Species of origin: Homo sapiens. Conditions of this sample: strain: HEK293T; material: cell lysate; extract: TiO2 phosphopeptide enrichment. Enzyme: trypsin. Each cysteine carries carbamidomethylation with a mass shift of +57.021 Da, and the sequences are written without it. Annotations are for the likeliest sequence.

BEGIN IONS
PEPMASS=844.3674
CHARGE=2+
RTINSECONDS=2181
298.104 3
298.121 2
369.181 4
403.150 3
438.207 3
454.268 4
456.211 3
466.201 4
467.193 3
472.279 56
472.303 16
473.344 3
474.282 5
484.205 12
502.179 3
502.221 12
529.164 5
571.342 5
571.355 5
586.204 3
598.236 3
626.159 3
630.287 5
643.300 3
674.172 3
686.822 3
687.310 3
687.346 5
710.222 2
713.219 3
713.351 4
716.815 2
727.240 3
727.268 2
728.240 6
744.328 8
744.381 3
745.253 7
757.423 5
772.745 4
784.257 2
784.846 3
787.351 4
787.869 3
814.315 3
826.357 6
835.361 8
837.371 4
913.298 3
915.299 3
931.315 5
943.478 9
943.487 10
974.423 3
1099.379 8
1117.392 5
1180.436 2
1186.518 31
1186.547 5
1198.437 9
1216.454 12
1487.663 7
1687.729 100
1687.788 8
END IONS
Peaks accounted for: precursor at 1687.73, y4 at 472.28, y9 at 1186.52, b5 at 502.22, b10 at 1216.45, b5-18 at 484.21, y8 at 943.49, b10-18 at 1198.44, y12^2 at 744.33, precursor-18^2 at 835.36, b9-18 at 1099.38, b6 at 745.25, y12 at 1487.66, b9 at 1117.39, y5 at 571.34, y6 at 757.42, b8 at 931.32, y4-18 at 454.27, y10^2 at 643.30, b8-18 at 913.30, y11^2 at 686.82, b3-18 at 298.10, b4 at 403.15, b6-18 at 727.24, b7-18 at 784.26
Top candidate: EADSVY(+79.97)GEWVPVEK (confidence 0.99)
Modified residues: phosphorylation on Y6; Elemental formula: C73H107N16O28P; Precursor mass error: +1.4 ppm; Explained intensity: 67%